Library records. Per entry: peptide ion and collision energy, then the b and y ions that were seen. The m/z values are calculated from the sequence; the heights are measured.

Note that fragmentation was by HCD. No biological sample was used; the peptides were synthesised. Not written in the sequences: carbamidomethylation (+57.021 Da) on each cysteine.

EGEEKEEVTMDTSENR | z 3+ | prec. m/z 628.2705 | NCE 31
[175.119,3%] [y1];
[187.071,2%] [b2];
[289.162,14%] [y2];
[418.204,10%] [y3];
[477.203,2%] [y8^2+];
[505.237,34%] [y4];
[516.230,2%] [b9^2+];
[573.251,2%] [b5];
[606.284,57%] [y5];
[702.294,6%] [b6];
[721.311,100%] [y6];
[831.337,17%] [b7];
[852.352,42%] [y7];
[930.405,16%] [b8];
[953.399,29%] [y8];
[1031.453,12%] [b9]

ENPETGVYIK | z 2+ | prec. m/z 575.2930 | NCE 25
[147.113,4%] [y1];
[244.093,14%] [b2];
[260.197,2%] [y2];
[341.146,1%] [b3];
[423.260,6%] [y3];
[453.750,100%] [y8^2+];
[470.188,1%] [b4];
[510.772,2%] [y9^2+];
[522.329,1%] [y4];
[571.236,1%] [b5];
[579.350,10%] [y5];
[628.257,1%] [b6];
[680.398,11%] [y6];
[727.326,1%] [b7];
[809.440,4%] [y7];
[890.389,1%] [b8];
[906.493,36%] [y8];
[1003.473,1%] [b9];
[1020.536,1%] [y9]

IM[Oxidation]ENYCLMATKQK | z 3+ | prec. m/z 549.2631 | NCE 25
[147.113,12%] [y1];
[261.127,7%] [b2];
[353.699,6%] [y6^2+];
[410.241,5%] [y7^2+];
[504.314,14%] [y4];
[571.788,5%] [y9^2+];
[575.351,24%] [y5];
[628.810,8%] [y10^2+];
[693.331,100%] [y11^2+];
[706.392,35%] [y6];
[766.849,83%] [y12^2+];
[819.476,13%] [y7];
[827.306,4%] [b6]

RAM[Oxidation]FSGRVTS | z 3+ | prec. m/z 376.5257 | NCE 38
[106.050,30%] [y1];
[188.094,35%] [b3^2+];
[207.098,8%] [y2];
[228.146,100%] [b2];
[260.148,4%] [y5^2+];
[375.181,85%] [b3];
[411.706,11%] [b7^2+];
[462.267,4%] [y4];
[519.289,86%] [y5];
[522.249,8%] [b4];
[606.321,51%] [y6];
[753.389,6%] [y7]

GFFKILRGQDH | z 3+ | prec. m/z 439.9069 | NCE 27
[156.077,39%] [y1];
[205.097,21%] [b2];
[271.104,4%] [y2];
[306.646,2%] [y5^2+];
[352.166,3%] [b3];
[363.188,9%] [y6^2+];
[399.162,1%] [y3];
[419.730,50%] [y7^2+];
[431.769,3%] [b7^2+];
[456.184,4%] [y4];
[483.778,63%] [y8^2+];
[524.309,1%] [b9^2+];
[557.312,100%] [y9^2+];
[581.822,11%] [b10^2+];
[593.345,1%] [b5];
[612.285,2%] [y5];
[630.846,1%] [y10^2+];
[725.369,6%] [y6];
[838.453,9%] [y7];
[966.548,1%] [y8]

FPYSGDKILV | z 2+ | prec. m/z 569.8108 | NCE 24
[118.086,11%] [y1];
[231.170,30%] [y2];
[245.128,24%] [b2];
[344.254,2%] [y3];
[408.192,13%] [b3];
[447.750,9%] [y8^2+];
[454.729,14%] [b8^2+];
[472.349,2%] [y4];
[495.224,7%] [b4];
[496.277,100%] [y9^2+];
[511.271,74%] [b9^2+];
[587.376,2%] [y5];
[644.398,11%] [y6];
[667.272,4%] [b6];
[731.430,29%] [y7];
[795.367,15%] [b7];
[894.493,47%] [y8];
[908.451,42%] [b8];
[991.546,8%] [y9];
[1021.535,18%] [b9]

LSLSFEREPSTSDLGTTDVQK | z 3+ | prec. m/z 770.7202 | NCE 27
[147.113,8%] [y1];
[201.123,39%] [b2];
[275.171,13%] [y2];
[374.240,8%] [y3];
[401.239,9%] [b4];
[489.267,5%] [y4];
[530.277,4%] [b9^2+];
[573.793,5%] [b10^2+];
[590.314,10%] [y5];
[624.317,3%] [b11^2+];
[626.307,4%] [y12^2+];
[674.833,9%] [y13^2+];
[691.362,19%] [y6];
[725.346,23%] [b13^2+];
[739.354,3%] [y14^2+];
[748.384,93%] [y7];
[781.888,6%] [b14^2+];
[810.399,4%] [b15^2+];
[817.405,10%] [y15^2+];
[833.452,4%] [b7];
[861.468,23%] [y8];
[881.926,15%] [y16^2+];
[955.461,28%] [y17^2+];
[962.494,21%] [b8];
[976.495,18%] [y9];
[998.977,100%] [y18^2+];
[1055.519,37%] [y19^2+];
[1063.527,18%] [y10];
[1099.035,30%] [y20^2+];
[1146.579,5%] [b10];
[1164.574,6%] [y11];
[1251.606,5%] [y12];
[1449.686,12%] [b13]

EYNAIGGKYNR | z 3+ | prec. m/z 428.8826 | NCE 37
[175.119,81%] [y1];
[289.162,14%] [y2];
[290.664,6%] [y4^2+];
[319.174,12%] [y5^2+];
[347.685,42%] [y6^2+];
[404.227,16%] [y7^2+];
[417.211,3%] [b8^2+];
[452.225,48%] [y3];
[580.320,7%] [y4];
[637.342,17%] [y5];
[694.363,100%] [y6];
[807.447,16%] [y7];
[878.484,5%] [y8]

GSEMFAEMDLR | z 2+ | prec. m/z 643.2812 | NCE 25
[145.061,4%] [b2];
[175.119,12%] [y1];
[274.103,37%] [b3];
[288.203,22%] [y2];
[403.230,9%] [y3];
[405.144,11%] [b4];
[441.213,3%] [y7^2+];
[506.733,3%] [y8^2+];
[534.270,18%] [y4];
[552.212,9%] [b5];
[623.249,6%] [b6];
[663.313,42%] [y5];
[734.350,81%] [y6];
[881.419,100%] [y7];
[1012.459,33%] [y8];
[1141.502,3%] [y9]

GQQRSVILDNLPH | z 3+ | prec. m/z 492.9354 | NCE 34
[156.077,23%] [y1];
[186.087,6%] [b2];
[235.627,1%] [b4^2+];
[253.130,100%] [y2];
[279.143,1%] [b5^2+];
[298.145,1%] [y5^2+];
[314.146,1%] [b3];
[328.677,3%] [b6^2+];
[354.687,1%] [y6^2+];
[366.214,5%] [y3];
[385.219,1%] [b7^2+];
[411.229,1%] [y7^2+];
[470.247,6%] [b4];
[480.257,7%] [y4];
[557.279,10%] [b5];
[595.283,20%] [y5];
[646.359,2%] [y11^2+];
[656.347,42%] [b6];
[708.367,15%] [y6];
[710.389,1%] [y12^2+];
[769.432,24%] [b7];
[821.452,3%] [y7];
[882.516,1%] [b8];
[997.543,1%] [b9];
[1111.585,1%] [b10]

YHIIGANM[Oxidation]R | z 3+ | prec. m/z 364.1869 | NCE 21
[175.119,11%] [y1];
[218.602,19%] [y3^2+];
[254.121,10%] [y4^2+];
[282.632,8%] [y5^2+];
[301.130,54%] [b2];
[322.154,23%] [y2];
[339.174,2%] [y6^2+];
[414.214,71%] [b3];
[436.197,100%] [y3];
[507.234,16%] [y4];
[527.298,11%] [b4];
[564.256,38%] [y5];
[584.319,87%] [b5];
[655.356,22%] [b6]

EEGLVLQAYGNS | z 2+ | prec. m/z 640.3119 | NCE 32
[220.093,89%] [y2];
[277.114,47%] [y3];
[316.114,98%] [b3];
[429.198,100%] [b4];
[440.178,61%] [y4];
[511.215,57%] [y5];
[528.266,69%] [b5];
[639.273,30%] [y6];
[641.350,42%] [b6];
[752.357,39%] [y7];
[769.409,26%] [b7];
[840.446,48%] [b8]